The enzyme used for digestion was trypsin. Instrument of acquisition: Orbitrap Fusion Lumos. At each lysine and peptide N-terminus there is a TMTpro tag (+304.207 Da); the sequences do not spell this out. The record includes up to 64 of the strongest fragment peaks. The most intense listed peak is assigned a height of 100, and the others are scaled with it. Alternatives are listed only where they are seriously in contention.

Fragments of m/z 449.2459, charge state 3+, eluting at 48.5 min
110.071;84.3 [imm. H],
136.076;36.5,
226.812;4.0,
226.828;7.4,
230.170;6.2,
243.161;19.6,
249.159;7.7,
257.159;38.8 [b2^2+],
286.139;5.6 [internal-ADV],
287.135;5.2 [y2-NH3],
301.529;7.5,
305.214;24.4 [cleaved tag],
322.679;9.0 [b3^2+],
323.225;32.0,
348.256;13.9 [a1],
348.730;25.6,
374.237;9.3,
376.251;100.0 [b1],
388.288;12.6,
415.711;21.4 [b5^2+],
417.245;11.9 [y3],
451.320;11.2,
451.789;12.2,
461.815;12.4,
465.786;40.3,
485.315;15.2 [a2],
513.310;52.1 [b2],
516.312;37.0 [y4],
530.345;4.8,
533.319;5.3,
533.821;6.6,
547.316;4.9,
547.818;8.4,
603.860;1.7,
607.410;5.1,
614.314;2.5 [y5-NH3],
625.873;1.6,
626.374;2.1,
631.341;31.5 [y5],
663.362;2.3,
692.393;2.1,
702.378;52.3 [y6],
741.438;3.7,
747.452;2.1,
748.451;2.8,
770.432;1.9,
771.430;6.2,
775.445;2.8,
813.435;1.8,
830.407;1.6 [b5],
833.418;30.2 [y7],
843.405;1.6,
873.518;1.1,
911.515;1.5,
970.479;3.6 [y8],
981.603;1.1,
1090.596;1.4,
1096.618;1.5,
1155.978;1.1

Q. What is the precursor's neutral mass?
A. Mass (neutral) 1344.716 Da, computed as (m/z − 1.00728) × 3.

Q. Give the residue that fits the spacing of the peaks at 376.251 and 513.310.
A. gap=137.059; residue=histidine (H); residue mass=137.059

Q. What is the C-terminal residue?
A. Arginine, R.

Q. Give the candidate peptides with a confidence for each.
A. AHMADVLER
Certainty: firm
Not ruled out: none found

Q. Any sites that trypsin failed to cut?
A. The peptide contains none.

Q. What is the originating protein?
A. Adventurous gliding motility protein S (B9G79_07340, A0A1Z3NDB2), residues 65 to 73.

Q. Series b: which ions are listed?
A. b1, b2, b3 and b5.

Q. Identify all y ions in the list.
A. y3, y4, y5, y6, y7 and y8.